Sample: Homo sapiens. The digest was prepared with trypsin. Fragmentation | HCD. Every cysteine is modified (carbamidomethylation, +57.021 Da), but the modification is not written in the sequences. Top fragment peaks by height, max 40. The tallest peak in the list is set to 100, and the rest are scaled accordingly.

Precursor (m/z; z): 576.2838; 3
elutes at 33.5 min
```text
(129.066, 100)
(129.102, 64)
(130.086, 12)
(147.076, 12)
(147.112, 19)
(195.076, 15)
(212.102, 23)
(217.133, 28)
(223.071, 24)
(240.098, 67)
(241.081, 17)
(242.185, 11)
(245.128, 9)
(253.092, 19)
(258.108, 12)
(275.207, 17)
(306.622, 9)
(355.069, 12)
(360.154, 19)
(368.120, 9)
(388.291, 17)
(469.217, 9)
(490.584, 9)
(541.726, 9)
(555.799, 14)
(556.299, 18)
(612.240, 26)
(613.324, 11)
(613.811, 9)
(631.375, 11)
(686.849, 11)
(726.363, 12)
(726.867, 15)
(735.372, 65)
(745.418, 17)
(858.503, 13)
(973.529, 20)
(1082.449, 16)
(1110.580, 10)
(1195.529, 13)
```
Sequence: EQPFN[+0.9840]HDINNELKK (confidence 0.99)
Taxon: Homo sapiens
Measured neutral mass: 1725.830 Da
Fragment matches: 147.112 y1, 275.207 y2, 388.291 y3, 631.375 y5, 745.418 y6, 858.503 y7, 973.529 y8, 1110.580 y9, 555.799 y9++, 686.849 y11++, 735.372 y12++, 490.584 y12+++, 258.108 b2, 129.102 y1-H2O, 130.086 y1-NH3, 726.363 y12-H2O++, 240.098 b2-H2O, 241.081 b2-NH3, 217.133 internal-PF-CO, 242.185 internal-LK, 245.128 internal-PF, 253.092 internal-N[+0.9840]H, 360.154 internal-PFN[+0.9840], 368.120 internal-N[+0.9840]HD, 612.240 internal-PFN[+0.9840]HD, 556.299 y9++ isotope, 726.867 y12-H2O++ isotope